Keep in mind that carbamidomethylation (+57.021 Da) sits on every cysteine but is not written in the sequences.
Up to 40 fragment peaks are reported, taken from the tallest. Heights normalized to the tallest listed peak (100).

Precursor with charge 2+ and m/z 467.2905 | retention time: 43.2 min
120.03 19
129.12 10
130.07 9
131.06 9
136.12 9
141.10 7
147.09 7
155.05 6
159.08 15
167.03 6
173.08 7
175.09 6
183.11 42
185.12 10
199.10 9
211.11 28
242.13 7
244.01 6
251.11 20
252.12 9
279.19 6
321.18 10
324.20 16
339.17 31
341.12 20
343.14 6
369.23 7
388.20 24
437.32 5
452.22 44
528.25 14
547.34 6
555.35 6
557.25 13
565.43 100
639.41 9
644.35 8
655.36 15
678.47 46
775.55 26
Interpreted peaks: 185.12 is y(1) | 242.13 is y(2) | 339.17 is y(3) | 452.22 is y(4) | 565.43 is y(5) | 678.47 is y(6) | 775.55 is y(7) | 388.20 is y(7)^2+ | 159.08 is b(2) | 369.23 is b(4) | 167.03 is y(1)-H2O | 321.18 is y(3)-H2O | 547.34 is y(5)-H2O | 141.10 is b(2)-H2O | 131.06 is a(2)
Likeliest peptide: SAPLLLPGR(+10), 0.99
Chemical formula: C36[13C]6H74N8[15N]4O11
Mass error: -2.0 ppm
Bond coverage: 7 of 8
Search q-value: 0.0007
Order not fixed by the main ion series: S1-A2

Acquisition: Species: Homo sapiens. Recorded for this sample: strain: HEK293 Flp-In T-REx; material: whole cell lysate; medium: SILAC DMEM high glucose with 10% dialyzed FBS; time: 72 h after siRNA transfection; silac mix: TRABD siRNA versus non-targeting siRNA. Protease used: trypsin. MS2 spectra: HCD, acquired on Orbitrap Ascend. Low-resolution MS/MS; allow 0.5 m/z on fragment masses.